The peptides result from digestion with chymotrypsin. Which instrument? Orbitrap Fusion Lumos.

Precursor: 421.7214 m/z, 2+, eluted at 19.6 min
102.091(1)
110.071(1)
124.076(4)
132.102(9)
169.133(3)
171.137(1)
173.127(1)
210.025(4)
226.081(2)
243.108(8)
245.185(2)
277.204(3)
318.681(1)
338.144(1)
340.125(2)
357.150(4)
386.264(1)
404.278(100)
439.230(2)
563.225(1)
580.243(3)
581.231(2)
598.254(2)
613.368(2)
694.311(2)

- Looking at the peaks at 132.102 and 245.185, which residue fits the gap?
  The difference is 113.083, which corresponds to leucine or isoleucine (L/I), residue mass 113.084.

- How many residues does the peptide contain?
  The peptide is 8 residues long.

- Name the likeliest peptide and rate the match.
  NQNPGSLL
Chance of being right: 0.99

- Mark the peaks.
  132.102 = y1; 226.081 = b2-NH3; 243.108 = b2; 245.185 = y2; 340.125 = b3-NH3; 357.150 = b3; 580.243 = b6-H2O; 581.231 = b6-NH3; 598.254 = b6; 694.311 = b7-NH3

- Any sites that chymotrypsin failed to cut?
  Cleavage was missed after L7, for a total of 1.